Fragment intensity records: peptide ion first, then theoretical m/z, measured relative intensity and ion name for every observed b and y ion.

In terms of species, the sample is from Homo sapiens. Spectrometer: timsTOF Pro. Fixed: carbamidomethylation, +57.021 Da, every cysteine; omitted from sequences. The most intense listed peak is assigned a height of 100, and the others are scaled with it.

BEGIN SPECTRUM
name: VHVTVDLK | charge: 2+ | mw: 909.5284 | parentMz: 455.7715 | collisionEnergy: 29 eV
|m/z|Relative [%]|ion|
|:-:|:-:|:-:|
|237.135|87|b2|
|260.197|54|y2|
|336.203|16|b3|
|375.224|36|y3|
|437.251|39|b4|
|474.292|54|y4|
|536.319|24|b5|
|575.340|41|y5|
|651.346|51|b6|
|674.408|100|y6|
|811.467|78|y7|
END SPECTRUM

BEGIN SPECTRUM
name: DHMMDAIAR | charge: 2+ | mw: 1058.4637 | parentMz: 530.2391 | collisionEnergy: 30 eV
|m/z|Relative [%]|ion|
|:-:|:-:|:-:|
|253.093|28|b2|
|359.240|21|y3|
|384.134|34|b3|
|430.277|33|y4|
|545.304|42|y5|
|630.201|36|b5|
|676.345|100|y6|
|701.238|14|b6|
|807.385|32|y7|
END SPECTRUM

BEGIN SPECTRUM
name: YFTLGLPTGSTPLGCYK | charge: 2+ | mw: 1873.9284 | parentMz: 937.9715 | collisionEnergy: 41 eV
|m/z|Relative [%]|ion|
|:-:|:-:|:-:|
|311.139|72|b2|
|412.187|32|b3|
|470.207|42|y3|
|527.228|47|y4|
|582.292|100|b5|
|695.376|93|b6|
|737.365|53|y6|
|838.413|54|y7|
|925.445|24|y8|
|982.466|48|y9|
|1083.514|6|y10|
|1180.567|65|y11|
|1293.651|26|y12|
|1350.672|98|y13|
END SPECTRUM

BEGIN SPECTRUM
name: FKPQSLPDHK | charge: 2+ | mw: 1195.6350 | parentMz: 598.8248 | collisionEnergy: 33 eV
|m/z|Relative [%]|ion|
|:-:|:-:|:-:|
|276.171|54|b2|
|284.172|31|y2|
|373.223|16|b3|
|496.251|54|y4|
|609.336|36|y5|
|696.367|29|y6|
|701.398|72|b6|
|798.451|51|b7|
|824.426|39|y7|
|913.478|17|b8|
|921.479|100|y8|
|1050.537|42|b9|
END SPECTRUM

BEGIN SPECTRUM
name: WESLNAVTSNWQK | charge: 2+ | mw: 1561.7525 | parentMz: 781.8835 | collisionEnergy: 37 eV
|m/z|Relative [%]|ion|
|:-:|:-:|:-:|
|316.129|100|b2|
|403.161|78|b3|
|516.245|68|b4|
|575.294|49|y4|
|630.288|25|b5|
|662.326|77|y5|
|701.325|58|b6|
|763.373|66|y6|
|800.394|33|b7|
|862.442|44|y7|
|933.479|46|y8|
|1047.522|69|y9|
|1102.516|28|b10|
|1160.606|73|y10|
|1247.638|33|y11|
|1376.680|28|y12|
END SPECTRUM

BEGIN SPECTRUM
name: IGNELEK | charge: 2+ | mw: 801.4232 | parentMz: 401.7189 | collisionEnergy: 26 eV
|m/z|Relative [%]|ion|
|:-:|:-:|:-:|
|285.156|31|b3|
|389.239|23|y3|
|414.198|49|b4|
|518.282|16|y4|
|632.325|14|y5|
|689.346|100|y6|
END SPECTRUM

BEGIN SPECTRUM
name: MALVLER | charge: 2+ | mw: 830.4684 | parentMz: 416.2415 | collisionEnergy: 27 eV
|m/z|Relative [%]|ion|
|:-:|:-:|:-:|
|316.169|24|b3|
|417.246|38|y3|
|516.314|49|y4|
|629.398|46|y5|
|700.435|100|y6|
END SPECTRUM

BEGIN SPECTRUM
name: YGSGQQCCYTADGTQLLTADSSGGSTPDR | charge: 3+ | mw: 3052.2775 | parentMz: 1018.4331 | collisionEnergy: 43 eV
|m/z|Relative [%]|ion|
|:-:|:-:|:-:|
|493.204|82|b5|
|632.294|85|y13 2+|
|689.321|98|y7|
|776.353|94|y8|
|781.293|100|b7|
|863.385|69|y9|
|978.412|59|y10|
|1049.449|44|y11|
|1104.387|80|b9|
|1150.497|89|y12|
|1205.435|36|b10|
|1263.581|32|y13|
|1276.472|62|b11|
|1376.665|21|y14|
|1391.499|34|b12|
END SPECTRUM

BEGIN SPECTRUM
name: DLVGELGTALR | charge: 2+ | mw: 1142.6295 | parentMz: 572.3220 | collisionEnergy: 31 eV
|m/z|Relative [%]|ion|
|:-:|:-:|:-:|
|229.118|24|b2|
|288.203|14|y2|
|328.187|24|b3|
|359.240|17|y3|
|385.208|11|b4|
|460.288|22|y4|
|514.251|33|b5|
|517.309|100|y5|
|627.335|19|b6|
|630.393|71|y6|
|759.436|34|y7|
|816.457|94|y8|
|856.441|8|b9|
|915.526|87|y9|
END SPECTRUM

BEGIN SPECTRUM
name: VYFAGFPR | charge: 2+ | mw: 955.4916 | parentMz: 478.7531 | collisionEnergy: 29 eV
|m/z|Relative [%]|ion|
|:-:|:-:|:-:|
|263.139|100|b2|
|476.262|44|y4|
|547.299|76|y5|
|694.367|73|y6|
|857.430|38|y7|
END SPECTRUM

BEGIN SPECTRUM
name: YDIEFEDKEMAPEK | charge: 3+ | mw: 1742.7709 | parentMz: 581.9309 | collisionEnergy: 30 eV
|m/z|Relative [%]|ion|
|:-:|:-:|:-:|
|373.208|86|y3|
|444.245|39|y4|
|521.224|56|b4|
|538.750|79|y9 2+|
|575.286|97|y5|
|612.284|82|y10 2+|
|668.293|51|b5|
|676.806|81|y11 2+|
|790.861|100|y13 2+|
|799.340|43|b13 2+|
|947.450|57|y8|
|1076.493|32|y9|
|1223.561|73|y10|
END SPECTRUM

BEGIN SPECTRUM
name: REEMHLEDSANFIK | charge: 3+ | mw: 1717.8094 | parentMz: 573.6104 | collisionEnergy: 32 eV
|m/z|Relative [%]|ion|
|:-:|:-:|:-:|
|260.197|47|y2|
|398.692|92|b6 2+|
|407.265|47|y3|
|415.194|57|b3|
|463.213|77|b7 2+|
|520.727|81|b8 2+|
|521.308|24|y4|
|546.234|87|b4|
|564.243|42|b9 2+|
|592.345|38|y5|
|599.761|61|b10 2+|
|656.783|100|b11 2+|
|679.377|41|y6|
|683.293|66|b5|
|730.317|47|b12 2+|
|794.404|62|y7|
|796.377|59|b6|
|923.447|65|y8|
|1036.531|16|y9|
|1040.447|29|b8|
|1127.479|35|b9|
|1312.559|25|b11|
|1459.627|37|b12|
END SPECTRUM

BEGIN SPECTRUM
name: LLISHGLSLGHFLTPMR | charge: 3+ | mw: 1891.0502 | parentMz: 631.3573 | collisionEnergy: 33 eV
|m/z|Relative [%]|ion|
|:-:|:-:|:-:|
|227.175|21|b2|
|403.212|48|y3|
|427.292|48|b4|
|451.239|41|y7 2+|
|504.260|31|y4|
|564.350|32|b5|
|564.830|43|b11 2+|
|579.808|62|y10 2+|
|617.344|96|y5|
|621.372|52|b6|
|638.364|27|b12 2+|
|664.861|55|y12 2+|
|733.390|70|y13 2+|
|764.412|100|y6|
|776.906|39|y14 2+|
|821.488|38|b8|
|833.448|71|y15 2+|
|901.471|78|y7|
|958.493|37|y8|
|991.594|41|b10|
|1071.577|29|y9|
|1128.652|20|b11|
|1271.693|27|y11|
|1328.714|42|y12|
END SPECTRUM